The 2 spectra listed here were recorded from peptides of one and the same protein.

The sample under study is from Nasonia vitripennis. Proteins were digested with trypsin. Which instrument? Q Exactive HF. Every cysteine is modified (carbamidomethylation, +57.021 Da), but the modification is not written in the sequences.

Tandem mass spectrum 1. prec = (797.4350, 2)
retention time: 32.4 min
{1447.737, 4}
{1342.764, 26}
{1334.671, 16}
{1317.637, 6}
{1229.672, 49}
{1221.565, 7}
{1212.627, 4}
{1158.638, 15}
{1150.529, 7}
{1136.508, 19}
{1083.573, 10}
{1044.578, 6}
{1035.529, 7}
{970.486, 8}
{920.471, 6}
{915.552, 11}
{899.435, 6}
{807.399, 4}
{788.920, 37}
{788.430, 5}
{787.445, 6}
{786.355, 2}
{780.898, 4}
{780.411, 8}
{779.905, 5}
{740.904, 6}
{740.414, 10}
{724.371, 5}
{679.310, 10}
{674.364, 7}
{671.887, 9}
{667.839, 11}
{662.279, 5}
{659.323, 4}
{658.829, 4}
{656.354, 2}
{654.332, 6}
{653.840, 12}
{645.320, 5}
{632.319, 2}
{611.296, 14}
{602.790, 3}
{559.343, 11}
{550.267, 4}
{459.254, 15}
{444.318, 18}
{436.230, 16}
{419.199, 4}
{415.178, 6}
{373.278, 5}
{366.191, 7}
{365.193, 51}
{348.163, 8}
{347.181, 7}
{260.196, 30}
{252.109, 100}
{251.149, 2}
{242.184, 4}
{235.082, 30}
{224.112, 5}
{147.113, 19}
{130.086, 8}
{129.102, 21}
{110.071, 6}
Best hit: NHIANEKIDDAIIK - 0.99
Fragment ions: b2 (252.109) | b3 (365.193) | y11 (1229.672) | p-NH3++ (788.920) | y2 (260.196) | b2-NH3 (235.082) | y12 (1342.764) | y1-H2O (129.102) | y1 (147.113) | y4 (444.318) | b4 (436.230) | b12 (1334.671) | y10 (1158.638) | b11++ (611.296) | b12++ (667.839) | y8 (915.552) | y5 (559.343) | y13++ (740.414) | b6 (679.310) | y12++ (671.887) | y1-NH3 (130.086) | b3-NH3 (348.163) | b9 (1035.529) | b3-H2O (347.181) | b10 (1150.529) | b11 (1221.565) | y6 (674.364) | y9 (1044.578) | y7 (787.445) | b12-NH3 (1317.637) | imm(H) (110.071) | IDDA internal (415.178) | p-H2O++ (788.430) | y3 (373.278) | b13++ (724.371) | a2 (224.112) | b6-NH3 (662.279) | y2-H2O (242.184) | b13 (1447.737) | b7 (807.399) | b12-NH3++ (659.323) | b5 (550.267) | b4-NH3 (419.199) | y11-NH3 (1212.627) | b12-H2O++ (658.829) | b11-NH3++ (602.790) | y6-H2O (656.354) | HI internal (251.149)

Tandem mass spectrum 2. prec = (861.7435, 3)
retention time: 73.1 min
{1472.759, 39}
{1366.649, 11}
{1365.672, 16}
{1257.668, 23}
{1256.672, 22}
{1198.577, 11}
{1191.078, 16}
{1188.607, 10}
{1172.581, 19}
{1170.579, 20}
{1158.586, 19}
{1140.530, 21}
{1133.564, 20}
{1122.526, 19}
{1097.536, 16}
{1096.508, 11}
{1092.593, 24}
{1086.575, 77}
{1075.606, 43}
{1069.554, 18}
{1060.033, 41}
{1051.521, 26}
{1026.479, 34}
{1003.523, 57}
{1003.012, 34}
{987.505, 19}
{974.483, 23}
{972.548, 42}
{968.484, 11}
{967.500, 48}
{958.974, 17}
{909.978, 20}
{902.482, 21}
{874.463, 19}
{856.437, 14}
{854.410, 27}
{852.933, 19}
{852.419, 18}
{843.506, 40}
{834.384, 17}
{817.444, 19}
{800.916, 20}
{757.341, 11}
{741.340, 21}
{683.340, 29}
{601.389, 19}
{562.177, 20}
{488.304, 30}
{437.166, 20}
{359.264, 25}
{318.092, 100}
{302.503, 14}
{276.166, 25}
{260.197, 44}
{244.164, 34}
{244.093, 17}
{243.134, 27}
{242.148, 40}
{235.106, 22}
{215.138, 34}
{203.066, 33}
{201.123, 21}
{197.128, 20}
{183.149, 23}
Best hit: SN[+0.9840]DFNADAFKDTGLNENQIEVIK - 0.95
Fragment ions: b3 (318.092) | y9 (1086.575) | y17++ (967.500) | y2 (260.197) | y8 (972.548) | y19++ (1060.033) | QI internal (242.148) | y13 (1472.759) | y18++ (1003.012) | IE-CO internal (215.138) | b2 (203.066) | y4 (488.304) | IE internal (243.134) | y19-NH3++ (1051.521) | y3 (359.264) | y11 M+1 (1257.668) | y11 (1256.672) | b5-NH3 (562.177) | y16++ (909.978) | y14++ (800.916) | y20++ (1133.564) | y15++ (874.463) | y5 (601.389) | y9-NH3 (1069.554) | y17-NH3++ (958.974) | NE internal (244.093) | y21++ (1191.078)

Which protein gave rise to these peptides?
Uncharacterized protein (A0A7M7Q3P4).